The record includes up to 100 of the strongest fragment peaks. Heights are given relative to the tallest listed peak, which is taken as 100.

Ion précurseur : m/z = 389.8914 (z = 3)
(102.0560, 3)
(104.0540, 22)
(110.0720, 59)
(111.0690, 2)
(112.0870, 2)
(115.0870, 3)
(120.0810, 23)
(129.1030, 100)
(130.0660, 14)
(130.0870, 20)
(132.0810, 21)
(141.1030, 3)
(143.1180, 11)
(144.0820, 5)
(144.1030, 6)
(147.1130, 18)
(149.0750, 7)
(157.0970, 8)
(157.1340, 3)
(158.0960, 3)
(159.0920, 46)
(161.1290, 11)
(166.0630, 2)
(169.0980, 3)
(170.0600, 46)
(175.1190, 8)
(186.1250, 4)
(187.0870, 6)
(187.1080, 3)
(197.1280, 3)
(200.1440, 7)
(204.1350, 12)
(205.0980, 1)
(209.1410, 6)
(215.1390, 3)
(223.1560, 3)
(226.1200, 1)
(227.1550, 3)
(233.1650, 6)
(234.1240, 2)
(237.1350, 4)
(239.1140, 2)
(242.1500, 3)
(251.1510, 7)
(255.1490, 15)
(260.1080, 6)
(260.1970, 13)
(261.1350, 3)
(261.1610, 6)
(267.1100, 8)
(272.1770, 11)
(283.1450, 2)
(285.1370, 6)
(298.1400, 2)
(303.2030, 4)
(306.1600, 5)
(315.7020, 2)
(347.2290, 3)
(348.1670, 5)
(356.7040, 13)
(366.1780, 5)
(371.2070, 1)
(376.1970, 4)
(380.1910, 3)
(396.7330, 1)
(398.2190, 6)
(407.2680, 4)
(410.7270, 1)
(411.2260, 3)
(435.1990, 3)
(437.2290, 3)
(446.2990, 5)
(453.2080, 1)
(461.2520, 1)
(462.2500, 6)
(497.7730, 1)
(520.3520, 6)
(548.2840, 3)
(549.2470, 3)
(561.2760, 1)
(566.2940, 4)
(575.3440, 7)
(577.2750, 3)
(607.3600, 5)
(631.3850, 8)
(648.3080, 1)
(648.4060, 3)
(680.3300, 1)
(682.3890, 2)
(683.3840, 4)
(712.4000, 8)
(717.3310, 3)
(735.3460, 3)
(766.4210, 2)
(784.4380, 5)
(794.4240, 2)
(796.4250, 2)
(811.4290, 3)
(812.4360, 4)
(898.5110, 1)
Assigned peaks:
y_1 +K	147.1130
y_2 +L	260.1970
y_3 +S	347.2290
y_4 +V	446.2990
y_5 +E	575.3440
y_6 +H	712.4000
y_6²⁺	356.7040
b_2 +GV	157.0970
y_1-NH3	130.0870
y_4-NH3²⁺	215.1390
y_8-NH3²⁺	497.7730
a_2	129.1030
internal HEV-H2O	348.1670
internal HEV	366.1780
internal LHE	380.1910
internal WLH	437.2290
internal HEVS	453.2080
E immonium	102.0560
H immonium	110.0720
W immonium	159.0920
Interpretation: GVWLHEVSLK [good, 90%]
Formula: C55H86N14O14
Monoisotopic mass: 1166.6448 Da
Precursor error: +6.5 ppm
Share of listed intensity explained: 42%
Backbone bonds with an ion: 7 of 9
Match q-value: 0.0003
Protein: Rho-GTPase-activating protein 8 (NCU09537, Q7S2C4)
Neutral mass: 1166.652 Da

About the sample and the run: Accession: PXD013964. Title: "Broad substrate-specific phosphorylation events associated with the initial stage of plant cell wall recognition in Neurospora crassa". Sample origin: Neurospora crassa. Experimental condition: strain: FGSC 2489; genotype: wild type; medium: Vogel's salts, pre-grown on 2% sucrose; treatment: cellobiose; dose: 0.5%; time: 2 minute. Enzyme used for proteolysis: trypsin. Source instrument: Q Exactive.